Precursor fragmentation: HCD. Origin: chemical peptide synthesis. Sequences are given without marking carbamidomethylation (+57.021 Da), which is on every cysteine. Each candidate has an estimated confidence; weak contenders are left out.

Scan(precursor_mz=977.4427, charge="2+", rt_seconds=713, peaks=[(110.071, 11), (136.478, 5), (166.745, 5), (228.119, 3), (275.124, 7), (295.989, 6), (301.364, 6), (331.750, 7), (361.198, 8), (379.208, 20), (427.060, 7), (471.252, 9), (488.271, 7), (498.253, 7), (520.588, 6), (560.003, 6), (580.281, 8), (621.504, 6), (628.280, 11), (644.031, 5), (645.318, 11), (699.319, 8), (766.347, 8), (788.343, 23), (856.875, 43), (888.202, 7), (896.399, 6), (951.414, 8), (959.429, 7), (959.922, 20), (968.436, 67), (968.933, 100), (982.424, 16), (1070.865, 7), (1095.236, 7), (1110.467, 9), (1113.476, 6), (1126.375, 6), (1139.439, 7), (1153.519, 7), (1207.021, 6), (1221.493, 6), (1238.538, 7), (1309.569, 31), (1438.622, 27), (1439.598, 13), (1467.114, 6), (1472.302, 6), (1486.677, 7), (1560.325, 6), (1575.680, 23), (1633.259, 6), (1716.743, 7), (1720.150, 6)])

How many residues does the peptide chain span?
16 residues in total.

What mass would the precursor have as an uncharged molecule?
1952.871 Da [(m/z − 1.00728) × 2].

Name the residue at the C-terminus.
Arginine [R].

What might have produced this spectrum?
QLHHEAQQSEGEQNYR, 99%

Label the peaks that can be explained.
{"110.07": "immonium H", "275.12": "int HH", "361.20": "b3-H2O", "379.21": "b3", "498.25": "b4-H2O", "580.28": "y4", "628.28": "b5-NH3", "645.32": "b5", "699.32": "b6-NH3", "766.35": "y6", "788.34": "y13++", "856.88": "y14++", "968.44": "p-H2O++", "968.93": "p-NH3++", "982.42": "y8", "1110.47": "y9", "1238.54": "y10", "1309.57": "y11", "1438.62": "y12", "1575.68": "y13"}